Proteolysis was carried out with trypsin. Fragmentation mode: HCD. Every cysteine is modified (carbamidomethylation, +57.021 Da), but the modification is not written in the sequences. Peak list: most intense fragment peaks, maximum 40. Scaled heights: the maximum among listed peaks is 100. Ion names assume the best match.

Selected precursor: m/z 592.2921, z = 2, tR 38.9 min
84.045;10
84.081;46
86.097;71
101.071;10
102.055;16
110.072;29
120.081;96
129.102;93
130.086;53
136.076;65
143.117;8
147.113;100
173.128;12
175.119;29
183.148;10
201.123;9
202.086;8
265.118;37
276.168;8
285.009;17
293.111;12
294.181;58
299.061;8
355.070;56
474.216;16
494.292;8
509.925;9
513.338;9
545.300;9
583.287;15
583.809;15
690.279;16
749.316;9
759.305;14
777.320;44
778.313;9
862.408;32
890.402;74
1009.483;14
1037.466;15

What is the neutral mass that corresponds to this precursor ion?
1182.570 Da. Working: subtract the proton mass 1.00728 from the m/z, then multiply by 2.

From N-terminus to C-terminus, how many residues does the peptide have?
The peptide is 10 residues long.

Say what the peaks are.
y1 +K at 147.113; y2 +F at 294.181; y4 +SL at 494.292; b4 at 474.216; b6 +SE at 690.279; b7 +S at 777.320; b8 +L at 890.402; b9 +F at 1037.466; y1-H2O at 129.102; y1-NH3 at 130.086; y2-H2O at 276.168; b7-H2O at 759.305; a8 at 862.408; precursor-H2O++ at 583.287; int. SL-CO at 173.128; int. SL at 201.123; immonium E-H2O at 84.045; immonium K-NH3 at 84.081; immonium L/I at 86.097; immonium E at 102.055; immonium F at 120.081

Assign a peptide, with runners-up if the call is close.
ARMDSESLFK, almost certain, 99%

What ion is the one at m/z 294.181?
m/z: 294.181 | Ion: y2 | Description: the last 2 residues (FK), charge 1+